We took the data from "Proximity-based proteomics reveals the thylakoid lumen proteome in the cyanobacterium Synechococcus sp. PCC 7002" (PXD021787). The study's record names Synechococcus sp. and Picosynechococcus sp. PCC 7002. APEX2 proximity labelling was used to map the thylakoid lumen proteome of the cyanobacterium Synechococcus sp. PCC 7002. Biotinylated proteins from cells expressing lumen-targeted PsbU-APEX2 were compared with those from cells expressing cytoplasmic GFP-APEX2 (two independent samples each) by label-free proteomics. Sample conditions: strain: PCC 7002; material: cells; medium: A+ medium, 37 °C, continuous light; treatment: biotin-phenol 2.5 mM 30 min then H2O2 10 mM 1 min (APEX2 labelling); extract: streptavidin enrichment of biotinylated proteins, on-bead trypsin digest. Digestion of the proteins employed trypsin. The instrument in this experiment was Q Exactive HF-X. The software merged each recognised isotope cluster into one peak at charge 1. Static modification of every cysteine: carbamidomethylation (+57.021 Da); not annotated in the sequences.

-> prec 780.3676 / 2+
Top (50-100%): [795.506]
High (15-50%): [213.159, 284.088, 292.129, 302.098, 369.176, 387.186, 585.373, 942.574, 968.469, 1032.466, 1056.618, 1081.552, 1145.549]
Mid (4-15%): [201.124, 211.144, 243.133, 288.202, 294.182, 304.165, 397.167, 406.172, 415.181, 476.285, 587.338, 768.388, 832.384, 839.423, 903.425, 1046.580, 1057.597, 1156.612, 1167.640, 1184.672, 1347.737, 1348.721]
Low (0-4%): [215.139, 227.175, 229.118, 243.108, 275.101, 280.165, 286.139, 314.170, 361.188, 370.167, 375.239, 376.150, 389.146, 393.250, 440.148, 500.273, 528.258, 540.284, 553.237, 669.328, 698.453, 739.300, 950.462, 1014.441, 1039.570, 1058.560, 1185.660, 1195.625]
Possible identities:
- EGDIIEAYEM(ox)VFK: almost certain
Modifications: oxidation on M10 | Molecular formula: C70H106N14O24S | Calculated mass: 1558.7225 Da | Explained intensity: 39% | Cleavages seen: 9 of 12 | Protein match: Translation initiation factor IF-2 (infB, B1XI09) | Location: 958-970 | Observed mass: 1558.721 Da | Residues the ladder does not order: E1-D3, F12-K13
Peak assignments:
b3-18: 284.088
GDI internal: 286.139
y2: 294.182
b3: 302.098
IEA internal: 314.170
y3-18: 375.239
EM(ox)V internal: 376.150
a4: 387.186
y3: 393.250
b4-18: 397.167
b4: 415.181
YEM(ox) internal: 440.148
y4-64: 476.285
a5: 500.273
b5: 528.258
y4: 540.284
y5: 669.328
y6-64: 768.388
y6: 832.384
y7-64: 839.423
y7: 903.425
y8-64: 968.469
y8-18: 1014.441
y8: 1032.466
y9-64: 1081.552
y9: 1145.549